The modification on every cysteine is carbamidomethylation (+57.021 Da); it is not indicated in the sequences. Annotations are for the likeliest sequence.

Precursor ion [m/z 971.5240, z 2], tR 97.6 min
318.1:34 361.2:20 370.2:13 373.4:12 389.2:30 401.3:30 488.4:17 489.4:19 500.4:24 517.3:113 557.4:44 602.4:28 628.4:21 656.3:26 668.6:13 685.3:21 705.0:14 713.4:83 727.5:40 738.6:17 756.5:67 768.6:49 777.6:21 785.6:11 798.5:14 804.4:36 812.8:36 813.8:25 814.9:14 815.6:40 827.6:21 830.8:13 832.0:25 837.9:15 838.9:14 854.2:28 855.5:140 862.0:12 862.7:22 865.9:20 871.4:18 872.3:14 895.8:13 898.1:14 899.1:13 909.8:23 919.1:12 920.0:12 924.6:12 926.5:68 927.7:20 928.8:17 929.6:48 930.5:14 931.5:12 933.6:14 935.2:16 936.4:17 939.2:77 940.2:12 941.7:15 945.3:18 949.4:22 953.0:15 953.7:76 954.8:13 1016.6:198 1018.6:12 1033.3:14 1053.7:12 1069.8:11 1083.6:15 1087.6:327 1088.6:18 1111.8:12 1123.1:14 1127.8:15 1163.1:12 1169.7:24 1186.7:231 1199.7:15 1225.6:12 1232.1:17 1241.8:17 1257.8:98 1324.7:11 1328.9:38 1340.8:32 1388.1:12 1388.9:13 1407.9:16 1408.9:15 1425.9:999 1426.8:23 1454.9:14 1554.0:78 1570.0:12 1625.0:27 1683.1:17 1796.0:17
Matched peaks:
- y5, 602.4
- y7 +NV, 815.6
- y8 +N, 929.6
- y9 +S, 1016.6
- y10 +A, 1087.6
- y11 +V, 1186.7
- y12 +A, 1257.8
- y13 +A, 1328.9
- y14 +P, 1425.9
- y14++, 713.4
- y15 +Q, 1554.0
- y15++, 777.6
- y16 +A, 1625.0
- y17++ +V, 862.7
- b3 +FAV, 318.1
- b4 +A, 389.2
- b5 +Q, 517.3
- b8 +PAA, 756.5
- b9 +V, 855.5
- b10 +A, 926.5
- b14, 1340.8
- y11-NH3, 1169.7
- y15-H2O++, 768.6
- b5-NH3, 500.4
- a4, 361.2
- a9, 827.6
- b10 13C, 927.7
- y8 13C, 930.5
- y10 13C, 1088.6
Leading candidate: FAVAQPAAVASNNVNDLIK, probability 0.99
Calculated monoisotopic mass: 1941.0320 Da
Intensity explained: 68%
From protein: Serine-aspartate repeat-containing protein E (sdrE, O86489)
Position in protein: 267-285
Precursor neutral mass: 1941.033 Da
Residues whose order the peaks leave open: F1-A2, N13-V14, N15-K19

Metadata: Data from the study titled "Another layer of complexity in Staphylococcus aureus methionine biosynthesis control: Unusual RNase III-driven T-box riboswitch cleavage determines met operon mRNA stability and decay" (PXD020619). The sample under study is from Staphylococcus aureus subsp. aureus str. Newman. Enzyme used for proteolysis: trypsin. The fragments were produced by CID. Fragment masses are of low resolution, good to about 0.5 m/z.